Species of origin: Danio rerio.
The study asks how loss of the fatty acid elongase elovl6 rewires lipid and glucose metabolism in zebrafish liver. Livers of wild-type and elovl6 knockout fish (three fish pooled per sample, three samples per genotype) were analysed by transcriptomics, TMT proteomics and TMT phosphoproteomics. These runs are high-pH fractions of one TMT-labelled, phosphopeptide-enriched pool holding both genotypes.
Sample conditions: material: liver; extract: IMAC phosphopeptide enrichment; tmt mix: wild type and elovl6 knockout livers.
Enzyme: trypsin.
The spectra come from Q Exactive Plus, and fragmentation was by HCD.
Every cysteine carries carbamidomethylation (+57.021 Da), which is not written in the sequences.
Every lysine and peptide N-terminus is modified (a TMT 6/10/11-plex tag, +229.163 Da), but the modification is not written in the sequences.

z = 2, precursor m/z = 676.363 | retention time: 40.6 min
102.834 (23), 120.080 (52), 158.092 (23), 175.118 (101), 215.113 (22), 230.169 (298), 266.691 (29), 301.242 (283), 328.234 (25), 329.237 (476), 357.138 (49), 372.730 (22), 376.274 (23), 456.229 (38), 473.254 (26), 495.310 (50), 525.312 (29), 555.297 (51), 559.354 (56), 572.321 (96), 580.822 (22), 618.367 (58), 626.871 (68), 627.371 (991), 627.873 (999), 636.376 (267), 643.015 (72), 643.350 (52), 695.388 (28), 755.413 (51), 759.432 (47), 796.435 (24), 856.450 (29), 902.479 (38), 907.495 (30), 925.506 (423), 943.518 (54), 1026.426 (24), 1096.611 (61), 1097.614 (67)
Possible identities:
1. VPS[+79.9663]AETILGR 99%
Calculated monoisotopic mass: 1350.7111 Da
Bond coverage: 4 of 9
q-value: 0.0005
Protein match: CD74 molecule, major histocompatibility complex, class II invariant chain a (cd74a, Q9PUT2)
Position in protein: 14-23
Measured neutral mass: 1350.711 Da
Order not shown by the fragments: P2-S3, A4-E5, T6-G9
Peaks accounted for: 627.873 -> p-H3PO4++ 13C, 627.371 -> p-H3PO4++, 329.237 -> b1+, 925.506 -> y9-H3PO4+, 230.169 -> intact tag, 301.242 -> a1+, 175.118 -> y1+, 559.354 -> y5+, 495.310 -> b3-H3PO4+, 759.432 -> y7+, 695.388 -> b5-H3PO4+, 796.435 -> b6-H3PO4+, 158.092 -> y1-NH3+, 215.113 -> y2-NH3+